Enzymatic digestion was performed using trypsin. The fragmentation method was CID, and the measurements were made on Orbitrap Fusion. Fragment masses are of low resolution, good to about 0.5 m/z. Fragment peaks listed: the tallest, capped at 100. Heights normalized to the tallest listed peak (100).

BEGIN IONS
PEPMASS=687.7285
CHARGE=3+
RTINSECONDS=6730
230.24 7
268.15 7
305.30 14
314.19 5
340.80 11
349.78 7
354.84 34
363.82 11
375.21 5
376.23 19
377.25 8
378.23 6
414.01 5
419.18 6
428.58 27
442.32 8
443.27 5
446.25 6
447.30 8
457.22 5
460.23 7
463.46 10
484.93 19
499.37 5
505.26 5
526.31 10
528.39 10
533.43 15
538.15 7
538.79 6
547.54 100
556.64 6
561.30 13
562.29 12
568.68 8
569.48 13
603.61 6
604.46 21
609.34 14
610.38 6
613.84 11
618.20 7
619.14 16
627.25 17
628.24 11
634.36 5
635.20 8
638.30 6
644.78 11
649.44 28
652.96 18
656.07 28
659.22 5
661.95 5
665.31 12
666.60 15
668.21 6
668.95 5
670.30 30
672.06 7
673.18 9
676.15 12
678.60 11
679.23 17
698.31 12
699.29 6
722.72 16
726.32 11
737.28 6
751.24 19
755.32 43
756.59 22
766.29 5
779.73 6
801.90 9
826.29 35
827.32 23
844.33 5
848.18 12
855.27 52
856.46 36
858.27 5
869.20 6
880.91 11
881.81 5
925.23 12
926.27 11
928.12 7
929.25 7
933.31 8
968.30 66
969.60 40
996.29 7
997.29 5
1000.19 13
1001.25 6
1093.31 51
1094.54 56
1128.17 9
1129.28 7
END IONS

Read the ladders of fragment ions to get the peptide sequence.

The precursor at m/z 687.7285 with charge 3+ has a neutral mass of 2060.164 Da.

y-ion ladder, read starting at the C-terminus, from H2O plus a proton (19.018):
y? 460.23: +441.21 = a gap of unknown composition
y? 561.30: +101.07 = T
y? 698.31: +137.01 = H
y? 755.32: +57.01 = G
y? 826.29: +70.97 = A
y? 925.23: +98.94 = V
y? 996.29: +71.06 = A
y? 1093.31: +97.02 = P
How far from the last y ion to MH+? 967.86 = a gap of unknown composition

We read the b series from the N-terminus, starting from a proton (1.007):
b? 526.31: +525.30 = a gap of unknown composition
b? 627.25: +100.94 = T
b? 726.32: +99.07 = V
b? 855.27: +128.95 = E
b? 968.30: +113.03 = L/I

These singly charged ions give only part of the sequence: [525.30 Da]TVELPAVAGHT[441.21 Da]. Read L as L or I.

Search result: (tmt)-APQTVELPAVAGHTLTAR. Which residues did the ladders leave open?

525.30: (tmt)-APQ, 525.311 by calculation
441.21: LTAR, 441.270 by calculation
The peptide's calculated mass is 2060.158 Da.

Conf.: confident, 99%
Marked peaks:
y4+	460.23
y5+ +T	561.30
y6+ +H	698.31
y7+ +G	755.32
y8+ +A	826.29
y9+ +V	925.23
y9++	463.46
y10+ +A	996.29
y11+ +P	1093.31
y11++	547.54
y12++ +L	603.61
y13++ +E	668.21
y17++	880.91
b3+ +(tmt)-APQ	526.31
b4+ +T	627.25
b5+ +V	726.32
b6+ +E	855.27
b7+ +L	968.30
b9++ +PA	568.68
b10++ +V	618.20
b13++ +AGH	751.24
y7-H2O+	737.28
b11-H2O++	644.78
b10-H2O++ or b4-H2O+	609.34
y6+ isotope	699.29
y8+ isotope	827.32
b6+ isotope	856.46
y10+ isotope	997.29